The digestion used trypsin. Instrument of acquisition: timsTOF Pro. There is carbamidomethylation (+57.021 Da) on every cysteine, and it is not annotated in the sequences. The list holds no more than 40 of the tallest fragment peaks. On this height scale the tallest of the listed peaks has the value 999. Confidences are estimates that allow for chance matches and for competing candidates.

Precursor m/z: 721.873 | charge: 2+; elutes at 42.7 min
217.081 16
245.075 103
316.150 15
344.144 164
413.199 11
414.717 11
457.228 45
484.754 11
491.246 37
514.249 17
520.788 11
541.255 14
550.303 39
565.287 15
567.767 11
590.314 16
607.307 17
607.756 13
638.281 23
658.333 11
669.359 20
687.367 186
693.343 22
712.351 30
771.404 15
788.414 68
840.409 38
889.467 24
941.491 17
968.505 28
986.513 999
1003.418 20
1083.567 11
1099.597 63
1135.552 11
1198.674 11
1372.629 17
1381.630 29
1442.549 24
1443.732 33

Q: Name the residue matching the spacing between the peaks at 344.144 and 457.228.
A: Here the gap is 113.084, a match for leucine or isoleucine (L/I) with its residue mass of 113.084.

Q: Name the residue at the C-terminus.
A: Lysine (K)

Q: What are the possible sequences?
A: DEVLPTTPVSEQK (prob. 0.99)

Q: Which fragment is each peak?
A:
- a2, 217.081
- b2, 245.075
- a3, 316.150
- b3, 344.144
- b4, 457.228
- y9-H2O++, 484.754
- y4, 491.246
- y10++, 550.303
- y5, 590.314
- y6-H2O, 669.359
- y6, 687.367
- y7, 788.414
- y8, 889.467
- y9-H2O, 968.505
- y9, 986.513
- y10, 1099.597
- y11, 1198.674